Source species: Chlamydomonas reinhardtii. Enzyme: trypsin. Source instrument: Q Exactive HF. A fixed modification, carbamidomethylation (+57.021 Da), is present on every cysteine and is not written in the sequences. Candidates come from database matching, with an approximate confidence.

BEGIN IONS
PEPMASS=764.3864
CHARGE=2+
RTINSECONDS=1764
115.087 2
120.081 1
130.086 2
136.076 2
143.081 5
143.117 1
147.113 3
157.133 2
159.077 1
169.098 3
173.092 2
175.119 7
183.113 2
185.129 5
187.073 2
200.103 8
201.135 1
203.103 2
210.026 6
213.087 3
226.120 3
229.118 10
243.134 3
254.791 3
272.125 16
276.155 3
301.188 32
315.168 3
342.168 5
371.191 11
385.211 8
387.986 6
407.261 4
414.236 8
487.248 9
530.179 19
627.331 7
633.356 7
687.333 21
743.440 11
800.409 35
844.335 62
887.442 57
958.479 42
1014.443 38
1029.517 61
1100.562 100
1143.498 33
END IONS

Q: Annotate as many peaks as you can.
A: y1 at 147.113, y3 at 301.188, y5 at 487.248, y7 at 687.333, y8 at 800.409, y9 at 887.442, y10 at 958.479, y11 at 1029.517, y12 at 1100.562, b2 at 229.118, y1-NH3 at 130.086, internal-AA-CO at 115.087, internal-AA at 143.081, internal-LA-CO at 157.133, internal-AS at 159.077, internal-AP at 169.098, internal-LA at 185.129, internal-DA at 187.073, internal-AQ at 200.103, internal-APG at 226.120

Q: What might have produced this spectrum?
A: LDAQAAASLAEDAPGK, 99%